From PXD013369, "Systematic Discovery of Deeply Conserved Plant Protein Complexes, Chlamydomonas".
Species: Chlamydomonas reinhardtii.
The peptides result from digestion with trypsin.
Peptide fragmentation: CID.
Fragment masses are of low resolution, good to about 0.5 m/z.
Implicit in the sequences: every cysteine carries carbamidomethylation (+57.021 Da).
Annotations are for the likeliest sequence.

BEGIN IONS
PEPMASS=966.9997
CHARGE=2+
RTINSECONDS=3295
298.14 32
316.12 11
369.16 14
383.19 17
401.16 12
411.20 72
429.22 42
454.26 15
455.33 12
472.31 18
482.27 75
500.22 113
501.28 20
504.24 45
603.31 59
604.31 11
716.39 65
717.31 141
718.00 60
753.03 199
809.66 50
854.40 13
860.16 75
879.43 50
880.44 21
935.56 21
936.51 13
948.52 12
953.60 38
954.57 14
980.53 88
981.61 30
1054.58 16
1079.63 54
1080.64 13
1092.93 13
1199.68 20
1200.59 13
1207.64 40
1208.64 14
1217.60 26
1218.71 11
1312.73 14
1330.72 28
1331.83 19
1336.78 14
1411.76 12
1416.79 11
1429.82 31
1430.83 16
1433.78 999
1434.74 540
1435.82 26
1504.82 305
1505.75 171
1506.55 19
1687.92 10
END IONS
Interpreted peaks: y(4)+ 504.24, y(5)+ +V 603.31, y(6)+ +I 716.39, y(7)+ +Y 879.43, y(8)+ +T 980.53, y(9)+ +V 1079.63, y(10)+ +Q 1207.64, y(12)+ +PE 1433.78, y(12)++ 717.31, y(13)+ +A 1504.82, y(13)++ 753.03, y(14)++ +I 809.66, y(15)++ +T 860.16, b(3)+ +DVT 316.12, b(4)+ +I 429.22, b(5)+ +A 500.22, b(8)+ +PEQ 854.40, b(9)+ +V 953.60, b(10)+ +T 1054.58, b(11)+ +Y 1217.60, b(12)+ +I 1330.72, b(13)+ +V 1429.82, b(3)-H2O+ 298.14, b(4)-H2O+ 411.20, b(5)-H2O+ 482.27, b(9)-H2O+ 935.56, b(12)-H2O+ 1312.73, b(13)-H2O+ 1411.76, b(5)+ iso1 501.28, y(5)+ iso1 604.31, y(7)+ iso1 880.44, b(9)+ iso1 954.57, y(8)+ iso1 981.61, y(9)+ iso1 1080.64, y(10)+ iso1 1208.64, b(11)+ iso1 1218.71, b(12)+ iso1 1331.83, b(13)+ iso1 1430.83, y(12)+ iso1 1434.74, y(13)+ iso1 1505.75
Putative peptide: DVTIAPEQVTYIVEEAR
Confidence: 99%
Modified residues: none
Molecular formula: C85H137N21O30
Monoisotopic mass: 1931.9840 Da
Precursor error: +0.4 ppm
Share of listed intensity explained: 92%
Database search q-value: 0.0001
Species: Chlamydomonas reinhardtii